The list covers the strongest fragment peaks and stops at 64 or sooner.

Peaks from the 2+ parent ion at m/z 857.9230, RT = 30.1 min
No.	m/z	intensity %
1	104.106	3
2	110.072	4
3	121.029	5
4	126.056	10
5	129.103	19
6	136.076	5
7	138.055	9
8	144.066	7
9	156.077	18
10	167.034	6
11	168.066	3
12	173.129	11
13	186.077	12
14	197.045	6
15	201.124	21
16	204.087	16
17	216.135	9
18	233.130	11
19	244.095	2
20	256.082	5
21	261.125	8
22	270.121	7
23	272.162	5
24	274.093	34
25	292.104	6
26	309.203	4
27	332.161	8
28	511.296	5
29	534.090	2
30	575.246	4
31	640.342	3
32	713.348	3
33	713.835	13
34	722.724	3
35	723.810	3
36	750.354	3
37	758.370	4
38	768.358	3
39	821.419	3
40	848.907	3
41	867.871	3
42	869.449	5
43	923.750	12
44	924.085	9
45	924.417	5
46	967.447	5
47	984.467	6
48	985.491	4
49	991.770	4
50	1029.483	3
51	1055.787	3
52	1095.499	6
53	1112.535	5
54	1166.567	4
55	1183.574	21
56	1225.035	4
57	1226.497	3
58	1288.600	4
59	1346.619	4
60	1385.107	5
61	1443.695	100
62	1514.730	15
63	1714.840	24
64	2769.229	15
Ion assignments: 156.077: y1 +H, 270.121: y2 +N, 511.296: y4 +KL, 640.342: y5 +E, 869.449: y7 +TQ, 984.467: y8 +D, 1112.535: y9 +Q, 1183.574: y10 +A, 1346.619: y11 +Y, 1443.695: y12 +P, 1514.730: y13 +A, 201.124: b2 +SL, 272.162: b3 +A, 967.447: y8-NH3, 1095.499: y9-NH3, 713.835: y12-NH3 2+, 173.129: a2, 1714.840: precursor, 233.130: PY-CO internal, 244.095: QD internal, 261.125: PY internal, 332.161: APY internal, 575.246: PYAQD internal, 110.072: immonium H, 136.076: immonium Y
Candidates: {"SLAPYAQDTQEKLNH": 0.99}
Modified residues: none; Calculated monoisotopic mass: 1713.8322 Da; Error: -0.4 ppm; Backbone bonds with an ion: 11 of 14; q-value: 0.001; Protein: Apolipoprotein A-IV (APOA4, P06727); Location: 222-236; Precursor neutral mass: 1713.831 Da

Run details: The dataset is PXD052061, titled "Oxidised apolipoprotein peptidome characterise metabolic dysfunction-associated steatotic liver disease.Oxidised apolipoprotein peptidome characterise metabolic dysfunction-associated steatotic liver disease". The sample originates from Homo sapiens. Sample details: material: serum. No enzymatic digestion preceded the measurement of these peptides. Data acquired on Q Exactive.